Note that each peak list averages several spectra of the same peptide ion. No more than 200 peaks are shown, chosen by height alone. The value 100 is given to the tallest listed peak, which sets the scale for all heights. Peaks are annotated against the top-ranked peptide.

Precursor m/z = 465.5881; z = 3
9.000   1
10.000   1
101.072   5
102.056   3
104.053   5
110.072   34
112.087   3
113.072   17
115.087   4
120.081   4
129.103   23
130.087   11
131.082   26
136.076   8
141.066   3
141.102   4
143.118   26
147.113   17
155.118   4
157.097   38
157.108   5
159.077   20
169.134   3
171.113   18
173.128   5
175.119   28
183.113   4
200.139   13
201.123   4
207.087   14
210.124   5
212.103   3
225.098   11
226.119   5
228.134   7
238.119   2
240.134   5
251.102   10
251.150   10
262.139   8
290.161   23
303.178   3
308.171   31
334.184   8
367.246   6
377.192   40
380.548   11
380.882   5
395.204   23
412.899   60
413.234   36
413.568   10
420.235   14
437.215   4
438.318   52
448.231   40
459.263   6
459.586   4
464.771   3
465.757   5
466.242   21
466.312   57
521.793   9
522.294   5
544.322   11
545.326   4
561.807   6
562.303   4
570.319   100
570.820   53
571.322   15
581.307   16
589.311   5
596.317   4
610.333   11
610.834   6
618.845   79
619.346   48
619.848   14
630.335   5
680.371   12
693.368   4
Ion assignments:
m/z 175.119: y1
m/z 303.178: y2
m/z 544.322: y4
m/z 521.793: y8^2+
m/z 570.319: y9^2+
m/z 380.548: y9^3+
m/z 618.845: y10^2+
m/z 412.899: y10^3+
m/z 159.077: b2
m/z 157.108: y1-H2O
m/z 561.807: y9-NH3^2+
m/z 610.333: y10-NH3^2+
m/z 141.066: b2-H2O
m/z 238.119: b3-H2O
m/z 131.082: a2
m/z 228.134: a3
m/z 459.586: precursor-H2O^3+
m/z 596.317: internal-PNLRD
m/z 693.368: internal-PPNLRD
m/z 101.072: imm. Q
m/z 112.087: imm. R-NH3
m/z 380.882: y9^3+ 13C
m/z 413.234: y10^3+ 13C
m/z 413.568: y10^3+ 13C2
m/z 522.294: y8^2+ 13C
m/z 545.326: y4 13C
m/z 562.303: y9-NH3^2+ 13C
m/z 570.820: y9^2+ 13C
m/z 571.322: y9^2+ 13C2
m/z 610.834: y10-NH3^2+ 13C
m/z 619.346: y10^2+ 13C
m/z 619.848: y10^2+ 13C2
Possible sequences:
  GTPPNLRDQLQR (confidence 0.99)
Modified residues: none
Monoisotopic mass: 1393.7426 Da
Source protein: Nucleoid-associated protein YejK (yejK, P33920)
Organism: Escherichia coli
Order taken from the database: G1-T2, N5-D8, Q9-L10

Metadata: The biological source of the sample is Escherichia coli. The spectra were recorded with HCD fragmentation.